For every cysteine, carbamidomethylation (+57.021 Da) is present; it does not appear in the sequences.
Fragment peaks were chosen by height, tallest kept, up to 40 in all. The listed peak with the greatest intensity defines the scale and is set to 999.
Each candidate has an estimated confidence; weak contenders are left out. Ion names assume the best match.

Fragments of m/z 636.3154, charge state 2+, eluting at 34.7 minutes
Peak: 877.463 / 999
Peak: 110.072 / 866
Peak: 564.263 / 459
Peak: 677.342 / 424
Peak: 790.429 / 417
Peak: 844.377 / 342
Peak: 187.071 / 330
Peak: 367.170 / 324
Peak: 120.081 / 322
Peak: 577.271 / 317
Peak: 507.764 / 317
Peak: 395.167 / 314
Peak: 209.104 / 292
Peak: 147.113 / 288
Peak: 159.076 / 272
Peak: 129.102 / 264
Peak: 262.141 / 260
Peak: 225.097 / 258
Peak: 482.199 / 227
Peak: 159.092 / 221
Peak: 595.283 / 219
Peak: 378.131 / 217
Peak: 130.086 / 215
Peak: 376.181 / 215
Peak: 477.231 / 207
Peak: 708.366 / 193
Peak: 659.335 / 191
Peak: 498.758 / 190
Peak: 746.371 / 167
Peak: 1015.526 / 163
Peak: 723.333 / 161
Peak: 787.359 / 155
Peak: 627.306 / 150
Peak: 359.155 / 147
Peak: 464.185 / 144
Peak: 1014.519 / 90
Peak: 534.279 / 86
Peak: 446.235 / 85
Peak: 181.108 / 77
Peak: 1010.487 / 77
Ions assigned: 877.463 y8+, 110.072 imm H, 564.263 y5+, 677.342 y6+, 790.429 y7+, 187.071 b2+, 367.170 a4+, 577.271 b6-H2O+, 507.764 y9++, 395.167 b4+, 209.104 int AH, 147.113 y1+, 159.076 a2+, 129.102 y1-H2O+, 262.141 y2+, 225.097 int HS, 482.199 b5+, 595.283 b6+, 130.086 y1-NH3+, 376.181 y3+, 477.231 y4+, 708.366 b7+, 659.335 y6-H2O+, 498.758 y9-H2O++, 627.306 parent-H2O++, 359.155 y3-NH3+, 464.185 b5-H2O+, 1014.519 y9+, 534.279 y10-H2O++, 181.108 int AH-CO, 1010.487 b10+
Proposed sequence: N[Deamidated]AAHSLLSTNDK
Probability: 99%
Modifications: deamidation on N1; Precursor mass error: +0.7 ppm; Bond coverage: 10 of 11; Neutral mass: 1270.616 Da

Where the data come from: The sample originates from Homo sapiens. Fragmentation by HCD.